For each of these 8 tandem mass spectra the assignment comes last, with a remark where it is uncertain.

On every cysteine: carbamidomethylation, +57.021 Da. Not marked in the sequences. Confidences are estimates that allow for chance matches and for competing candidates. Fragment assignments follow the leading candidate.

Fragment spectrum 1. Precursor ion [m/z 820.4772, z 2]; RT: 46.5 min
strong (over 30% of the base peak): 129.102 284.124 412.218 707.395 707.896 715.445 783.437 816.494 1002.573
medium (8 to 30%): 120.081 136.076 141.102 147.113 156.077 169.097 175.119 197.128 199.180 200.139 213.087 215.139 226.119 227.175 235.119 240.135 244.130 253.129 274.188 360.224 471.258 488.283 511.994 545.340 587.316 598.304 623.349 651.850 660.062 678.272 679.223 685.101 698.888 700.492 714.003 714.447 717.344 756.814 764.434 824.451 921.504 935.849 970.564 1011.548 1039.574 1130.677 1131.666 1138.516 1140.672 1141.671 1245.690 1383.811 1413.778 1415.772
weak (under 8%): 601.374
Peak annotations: {"147.113": "y1", "360.224": "y3", "488.283": "y4", "601.374": "y5", "714.447": "y6", "970.564": "y8", "1140.672": "y10", "1039.574": "b9", "129.102": "y1-H2O", "471.258": "y4-NH3", "240.135": "b2-H2O", "1141.671": "y10 M+1"}
Putative IDs:
1. KELEGLQQLLQNVK - 90%
PTMs: none
Elemental formula: C72H126N20O23
Precursor error: +5.7 ppm
Intensity explained: 15%
Cleavages seen: 7 of 13
Precursor neutral mass: 1638.940 Da
Residues whose order the peaks leave open: K1-E4, G5-L6, N12-V13

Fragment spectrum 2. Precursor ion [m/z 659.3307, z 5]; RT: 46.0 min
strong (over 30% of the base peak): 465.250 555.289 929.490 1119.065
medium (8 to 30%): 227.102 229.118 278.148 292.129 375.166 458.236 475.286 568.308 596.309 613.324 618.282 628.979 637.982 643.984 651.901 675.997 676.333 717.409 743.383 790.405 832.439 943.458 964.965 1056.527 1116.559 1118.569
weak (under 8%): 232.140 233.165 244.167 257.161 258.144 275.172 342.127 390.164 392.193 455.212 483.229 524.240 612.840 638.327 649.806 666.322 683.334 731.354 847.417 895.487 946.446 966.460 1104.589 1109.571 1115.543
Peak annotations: {"232.140": "y2", "458.236": "y4", "555.289": "y5", "278.148": "y5++", "483.229": "b4", "596.309": "b5", "743.383": "b6", "1116.559": "b9", "964.965": "b16++", "675.997": "b17+++", "1118.569": "b19++", "666.322": "y6-NH3", "1109.571": "b19-H2O++", "375.166": "internal-PNY"}
Putative IDs:
1. RDPNLFPFEKEGPHYTPPIPNYQPPEGR - 90%
PTMs: none
Elemental formula: C152H218N40O43
Precursor error: +2.1 ppm
Intensity explained: 33%
Cleavages seen: 10 of 27
Precursor neutral mass: 3291.617 Da
Residues whose order the peaks leave open: R1-N4, P7-E9, K10-T16, P18-I19, P20-Q23, P25-E26, G27-R28

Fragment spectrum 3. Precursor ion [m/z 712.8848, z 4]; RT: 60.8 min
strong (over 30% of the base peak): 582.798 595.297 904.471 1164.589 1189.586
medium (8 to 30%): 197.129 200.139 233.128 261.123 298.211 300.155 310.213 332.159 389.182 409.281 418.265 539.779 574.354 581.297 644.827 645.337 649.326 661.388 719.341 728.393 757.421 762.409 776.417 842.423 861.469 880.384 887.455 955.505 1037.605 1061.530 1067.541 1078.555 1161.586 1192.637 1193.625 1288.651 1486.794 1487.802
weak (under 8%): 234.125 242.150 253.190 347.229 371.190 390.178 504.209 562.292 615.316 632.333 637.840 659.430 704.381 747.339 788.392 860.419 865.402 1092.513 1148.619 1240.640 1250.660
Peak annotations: no assignments
Putative IDs: no confident match
Precursor neutral mass: 2847.510 Da

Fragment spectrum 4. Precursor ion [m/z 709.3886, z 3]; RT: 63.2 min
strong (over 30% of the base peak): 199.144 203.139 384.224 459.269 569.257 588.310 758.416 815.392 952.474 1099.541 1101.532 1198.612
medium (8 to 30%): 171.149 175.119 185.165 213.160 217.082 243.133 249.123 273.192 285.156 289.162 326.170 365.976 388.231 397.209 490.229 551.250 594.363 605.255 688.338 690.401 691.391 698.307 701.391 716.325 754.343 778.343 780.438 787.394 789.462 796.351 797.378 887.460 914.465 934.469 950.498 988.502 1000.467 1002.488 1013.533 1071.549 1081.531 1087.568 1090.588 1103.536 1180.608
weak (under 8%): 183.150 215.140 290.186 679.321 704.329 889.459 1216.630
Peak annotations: no assignments
Putative IDs: no reliable match
Precursor neutral mass: 2125.144 Da

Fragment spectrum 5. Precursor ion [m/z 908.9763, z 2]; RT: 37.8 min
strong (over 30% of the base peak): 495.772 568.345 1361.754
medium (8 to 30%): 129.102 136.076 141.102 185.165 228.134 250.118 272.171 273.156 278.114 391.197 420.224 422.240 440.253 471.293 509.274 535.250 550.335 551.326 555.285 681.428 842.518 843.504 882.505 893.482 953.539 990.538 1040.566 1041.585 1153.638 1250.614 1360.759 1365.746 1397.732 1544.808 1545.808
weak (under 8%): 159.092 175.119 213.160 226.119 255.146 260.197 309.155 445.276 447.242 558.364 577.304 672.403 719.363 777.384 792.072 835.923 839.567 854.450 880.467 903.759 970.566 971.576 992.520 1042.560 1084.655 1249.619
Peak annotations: no assignments
Putative IDs: unassigned
Precursor neutral mass: 1815.938 Da

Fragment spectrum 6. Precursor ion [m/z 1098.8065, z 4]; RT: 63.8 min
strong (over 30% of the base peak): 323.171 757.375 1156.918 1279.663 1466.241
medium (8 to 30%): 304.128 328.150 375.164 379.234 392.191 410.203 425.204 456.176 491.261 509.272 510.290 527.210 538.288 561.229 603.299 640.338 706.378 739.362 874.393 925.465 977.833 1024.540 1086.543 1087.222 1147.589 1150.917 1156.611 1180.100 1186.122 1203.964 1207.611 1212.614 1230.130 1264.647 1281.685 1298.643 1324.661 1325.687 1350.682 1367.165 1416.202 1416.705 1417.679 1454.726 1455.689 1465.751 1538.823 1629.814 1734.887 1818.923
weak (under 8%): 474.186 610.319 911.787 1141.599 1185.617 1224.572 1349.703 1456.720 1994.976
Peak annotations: no assignments
Putative IDs: unidentified
Precursor neutral mass: 4391.197 Da

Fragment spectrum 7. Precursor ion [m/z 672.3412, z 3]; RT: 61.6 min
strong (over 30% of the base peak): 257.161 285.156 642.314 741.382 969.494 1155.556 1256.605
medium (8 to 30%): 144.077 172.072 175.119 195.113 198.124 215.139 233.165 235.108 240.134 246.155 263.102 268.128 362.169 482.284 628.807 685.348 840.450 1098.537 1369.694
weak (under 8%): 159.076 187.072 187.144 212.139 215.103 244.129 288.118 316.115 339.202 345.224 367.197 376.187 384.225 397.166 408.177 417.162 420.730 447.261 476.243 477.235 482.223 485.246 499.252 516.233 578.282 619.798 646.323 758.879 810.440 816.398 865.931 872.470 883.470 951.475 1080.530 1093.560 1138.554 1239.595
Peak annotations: no assignments
Putative IDs: unknown
Precursor neutral mass: 2014.002 Da

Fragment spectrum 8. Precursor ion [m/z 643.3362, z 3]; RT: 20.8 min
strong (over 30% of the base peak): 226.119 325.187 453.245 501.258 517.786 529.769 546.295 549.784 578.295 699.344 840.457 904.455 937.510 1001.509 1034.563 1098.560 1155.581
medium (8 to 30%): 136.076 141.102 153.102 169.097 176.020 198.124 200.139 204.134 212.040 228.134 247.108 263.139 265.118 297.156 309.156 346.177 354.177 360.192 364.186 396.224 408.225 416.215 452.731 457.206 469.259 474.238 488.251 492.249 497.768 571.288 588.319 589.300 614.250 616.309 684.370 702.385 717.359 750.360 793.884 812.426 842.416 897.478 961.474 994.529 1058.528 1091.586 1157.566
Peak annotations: no assignments
Putative IDs: no reliable match
Precursor neutral mass: 1926.987 Da

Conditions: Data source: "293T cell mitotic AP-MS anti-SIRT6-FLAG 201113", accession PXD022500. The sample was sourced from Homo sapiens. Conditions of this sample: strain: HEK293T; material: cells; treatment: paclitaxel (mitotic arrest); time: mitosis; medium: DMEM with 10% fetal bovine serum; extract: anti-FLAG immunoprecipitation, in-gel digest. Digested with trypsin. Instrument: Q Exactive HF; fragmentation: HCD.